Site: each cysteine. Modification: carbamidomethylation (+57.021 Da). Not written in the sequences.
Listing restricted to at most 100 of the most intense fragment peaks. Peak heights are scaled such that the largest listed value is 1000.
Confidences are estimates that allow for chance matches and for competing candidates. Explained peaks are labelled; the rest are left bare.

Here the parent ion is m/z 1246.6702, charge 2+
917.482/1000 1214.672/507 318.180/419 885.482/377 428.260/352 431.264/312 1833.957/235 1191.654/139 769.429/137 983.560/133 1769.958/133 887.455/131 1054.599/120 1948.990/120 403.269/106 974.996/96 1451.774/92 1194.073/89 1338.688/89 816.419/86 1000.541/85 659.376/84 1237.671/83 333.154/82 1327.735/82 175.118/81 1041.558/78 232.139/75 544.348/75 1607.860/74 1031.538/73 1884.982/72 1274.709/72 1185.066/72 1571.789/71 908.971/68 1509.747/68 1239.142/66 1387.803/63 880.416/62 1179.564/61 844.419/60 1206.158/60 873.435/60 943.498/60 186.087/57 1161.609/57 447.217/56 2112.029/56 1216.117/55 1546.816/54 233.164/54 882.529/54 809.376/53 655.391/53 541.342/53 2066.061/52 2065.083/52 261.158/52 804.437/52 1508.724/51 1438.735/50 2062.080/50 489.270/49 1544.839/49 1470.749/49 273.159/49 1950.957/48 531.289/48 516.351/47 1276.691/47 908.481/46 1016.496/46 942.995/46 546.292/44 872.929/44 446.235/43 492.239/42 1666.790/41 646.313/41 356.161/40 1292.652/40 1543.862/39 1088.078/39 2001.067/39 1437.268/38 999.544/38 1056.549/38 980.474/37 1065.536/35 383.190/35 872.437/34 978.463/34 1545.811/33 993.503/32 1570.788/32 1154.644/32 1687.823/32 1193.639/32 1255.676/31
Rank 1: unidentified
Precursor neutral mass: 2491.326 Da

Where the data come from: Digestion protease: trypsin. Spectra were recorded on Q Exactive using HCD fragmentation.